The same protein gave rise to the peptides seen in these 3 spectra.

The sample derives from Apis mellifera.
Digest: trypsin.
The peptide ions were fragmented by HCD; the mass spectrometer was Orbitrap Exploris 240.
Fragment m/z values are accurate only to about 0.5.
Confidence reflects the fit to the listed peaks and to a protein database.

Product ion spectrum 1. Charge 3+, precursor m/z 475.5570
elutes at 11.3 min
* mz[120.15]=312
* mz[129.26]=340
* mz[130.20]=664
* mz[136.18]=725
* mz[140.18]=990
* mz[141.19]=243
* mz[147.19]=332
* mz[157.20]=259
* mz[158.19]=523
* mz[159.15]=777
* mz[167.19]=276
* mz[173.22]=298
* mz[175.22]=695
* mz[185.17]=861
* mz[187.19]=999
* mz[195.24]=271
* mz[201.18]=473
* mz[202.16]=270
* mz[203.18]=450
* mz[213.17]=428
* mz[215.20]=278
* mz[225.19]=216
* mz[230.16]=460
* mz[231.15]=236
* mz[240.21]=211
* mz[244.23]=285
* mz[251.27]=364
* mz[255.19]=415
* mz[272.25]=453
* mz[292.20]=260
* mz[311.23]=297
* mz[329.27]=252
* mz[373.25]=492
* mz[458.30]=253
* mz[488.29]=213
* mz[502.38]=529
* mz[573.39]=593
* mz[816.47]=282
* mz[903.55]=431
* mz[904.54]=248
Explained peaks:
y1 +R	175.22
y2 +P	272.25
y3 +T	373.25
y3++	187.19
y4 +E	502.38
y5 +A	573.39
y7 +GW	816.47
y8 +S	903.55
y1-H2O	157.20
b2-H2O	213.17
b3-NH3	311.23
a2	203.18
W immonium	159.15
y8 13C	904.54
Matches:
* ETPGHSGWAETPR: confident

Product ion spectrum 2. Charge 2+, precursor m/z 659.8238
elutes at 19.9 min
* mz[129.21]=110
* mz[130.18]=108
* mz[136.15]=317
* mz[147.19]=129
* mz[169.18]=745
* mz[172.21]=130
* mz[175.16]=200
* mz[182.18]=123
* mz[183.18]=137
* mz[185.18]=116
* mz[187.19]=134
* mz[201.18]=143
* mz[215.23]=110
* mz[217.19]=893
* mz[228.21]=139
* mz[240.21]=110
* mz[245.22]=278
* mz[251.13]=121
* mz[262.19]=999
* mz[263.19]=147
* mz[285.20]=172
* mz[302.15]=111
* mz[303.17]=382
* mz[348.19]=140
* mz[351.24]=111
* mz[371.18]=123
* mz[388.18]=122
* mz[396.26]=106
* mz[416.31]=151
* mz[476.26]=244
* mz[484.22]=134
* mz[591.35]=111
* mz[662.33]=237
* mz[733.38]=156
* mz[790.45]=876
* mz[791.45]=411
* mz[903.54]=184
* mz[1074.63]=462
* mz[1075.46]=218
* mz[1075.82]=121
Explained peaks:
y1 +R	175.16
y2 +S	262.19
y4 +VD	476.26
y5 +D	591.35
y6 +A	662.33
y7 +A	733.38
y8 +G	790.45
y9 +L	903.54
y11 +GN	1074.63
b2 +IM	245.22
b3 +G	302.15
b4 +N	416.31
b3-NH3	285.20
a2	217.19
a4	388.18
y8 13C	791.45
y11 13C	1075.46
Matches:
* IMGNLGAADVDSR: confident

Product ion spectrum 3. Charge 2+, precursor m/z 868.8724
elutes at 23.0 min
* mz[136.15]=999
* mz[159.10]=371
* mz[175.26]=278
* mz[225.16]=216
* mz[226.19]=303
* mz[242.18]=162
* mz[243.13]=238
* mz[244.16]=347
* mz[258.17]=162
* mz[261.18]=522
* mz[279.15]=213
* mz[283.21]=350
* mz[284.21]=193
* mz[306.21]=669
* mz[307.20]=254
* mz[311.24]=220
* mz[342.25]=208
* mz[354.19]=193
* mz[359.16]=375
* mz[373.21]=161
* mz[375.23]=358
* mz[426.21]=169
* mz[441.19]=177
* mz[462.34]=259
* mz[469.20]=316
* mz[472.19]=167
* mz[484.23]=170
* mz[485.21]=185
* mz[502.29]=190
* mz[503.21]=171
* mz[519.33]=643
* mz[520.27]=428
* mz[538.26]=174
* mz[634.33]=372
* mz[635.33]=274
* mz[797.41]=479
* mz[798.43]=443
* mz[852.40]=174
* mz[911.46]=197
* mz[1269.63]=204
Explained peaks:
y2 +NK	261.18
y3 +N	375.23
y4 +S	462.34
y5 +G	519.33
y6 +D	634.33
y7 +Y	797.41
b2 +TG	159.10
b3 +F	306.21
b4 +Y	469.20
y2-H2O	243.13
y2-NH3	244.16
y5-NH3	502.29
a4	441.19
Y immonium	136.15
Matches:
* TGFYDQDIYDGSNNK: confident

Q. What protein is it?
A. Splicing factor 3B subunit 1 isoform X1 (551331, A0A7M7R997).

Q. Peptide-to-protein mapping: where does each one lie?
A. TGFYDQDIYDGSNNK (40-54), ETPGHSGWAETPR (296-308), IMGNLGAADVDSR (886-898).

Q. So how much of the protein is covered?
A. The peptides include 41 of the 1315 residues of the protein (3%).